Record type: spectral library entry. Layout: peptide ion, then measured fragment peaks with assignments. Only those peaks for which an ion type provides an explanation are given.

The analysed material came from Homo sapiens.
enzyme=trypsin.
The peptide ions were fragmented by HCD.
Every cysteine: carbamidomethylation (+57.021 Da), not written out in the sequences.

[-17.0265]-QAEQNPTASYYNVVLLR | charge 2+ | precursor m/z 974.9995
```
Ion at 175.121, int. 0.24 = y1+
Ion at 183.078, int. 0.11 = b2+
Ion at 212.105, int. 0.05 = int(NP)
Ion at 240.099, int. 0.16 = int(EQ-H2O)
Ion at 243.110, int. 0.15 = int(QN)
Ion at 258.110, int. 0.10 = int(EQ)
Ion at 288.205, int. 0.21 = y2+
Ion at 312.122, int. 0.25 = b3+
Ion at 329.148, int. 0.15 = int(AEQ)
Ion at 354.143, int. 0.05 = int(EQN-H2O)
Ion at 372.154, int. 0.09 = int(EQN)
Ion at 401.290, int. 0.38 = y3+
Ion at 440.181, int. 0.20 = b4+
Ion at 500.359, int. 0.27 = y4+
Ion at 536.217, int. 0.05 = b5-H2O+
Ion at 537.198, int. 0.21 = b5-NH3+
Ion at 554.225, int. 0.56 = b5+
Ion at 599.424, int. 0.08 = y5+
Ion at 651.279, int. 0.05 = b6+
Ion at 698.391, int. 0.15 = y12++
Ion at 713.470, int. 0.18 = y6+
Ion at 734.315, int. 0.14 = b7-H2O+
Ion at 805.355, int. 0.11 = b8-H2O+
Ion at 876.535, int. 0.34 = y7+
Ion at 1039.601, int. 0.29 = y8+
Ion at 1126.633, int. 0.80 = y9+
Ion at 1197.672, int. 0.33 = y10+
Ion at 1298.709, int. 0.09 = y11+
Ion at 1395.776, int. 1.00 = y12+
```
Confidence: confident, 99%